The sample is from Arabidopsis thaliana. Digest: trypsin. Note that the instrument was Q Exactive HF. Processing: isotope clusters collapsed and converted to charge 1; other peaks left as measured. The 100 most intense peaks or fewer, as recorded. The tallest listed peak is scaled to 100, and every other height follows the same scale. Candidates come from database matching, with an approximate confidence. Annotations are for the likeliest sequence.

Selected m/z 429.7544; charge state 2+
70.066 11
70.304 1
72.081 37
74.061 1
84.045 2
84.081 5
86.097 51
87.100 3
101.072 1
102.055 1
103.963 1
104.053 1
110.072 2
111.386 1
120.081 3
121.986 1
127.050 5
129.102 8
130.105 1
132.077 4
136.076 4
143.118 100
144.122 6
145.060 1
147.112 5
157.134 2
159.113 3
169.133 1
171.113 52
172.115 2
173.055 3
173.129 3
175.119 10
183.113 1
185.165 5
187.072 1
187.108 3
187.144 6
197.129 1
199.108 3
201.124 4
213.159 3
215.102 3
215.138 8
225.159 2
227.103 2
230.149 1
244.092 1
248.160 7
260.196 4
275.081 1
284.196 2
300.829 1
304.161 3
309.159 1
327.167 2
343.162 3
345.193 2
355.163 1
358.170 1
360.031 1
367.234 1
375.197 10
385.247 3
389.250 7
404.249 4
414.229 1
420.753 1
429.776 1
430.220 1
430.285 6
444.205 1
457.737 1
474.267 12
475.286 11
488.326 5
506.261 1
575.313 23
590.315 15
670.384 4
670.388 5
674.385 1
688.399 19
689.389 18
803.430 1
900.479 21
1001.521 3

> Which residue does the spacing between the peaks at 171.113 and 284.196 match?
Spacing 113.083 -> leucine or isoleucine (L/I), residue mass 113.084.

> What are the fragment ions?
y(1): 175.119
y(2): 304.161
y(3): 375.197
y(4): 474.267
y(5): 575.313
y(6): 688.399
b(2): 171.113
b(3): 284.196
b(4): 385.247
y(3)-NH3: 358.170
y(6)-H2O: 670.388
b(4)-H2O: 367.234
a(2): 143.118
precursor-H2O^2: 420.753
int. TV-CO: 173.129
int. TV-H2O: 183.113
int. VL-CO: 185.165
int. LT-CO: 187.144
int. LT-H2O: 197.129
int. TV: 201.124
int. VL: 213.159
int. LT: 215.138
Imm-V: 72.081
Imm-T: 74.061
Imm-E-H2O: 84.045
Imm-L/I: 86.097
Imm-E: 102.055
Imm-L/I 13C: 87.100
a(2) 13C: 144.122
b(2) 13C: 172.115

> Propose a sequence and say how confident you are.
AVLTVAER
Est. probability: 99%

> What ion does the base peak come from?
m/z: 143.118 | Ion: a(2) | Description: the first 2 residues (AV), charge 1+, minus CO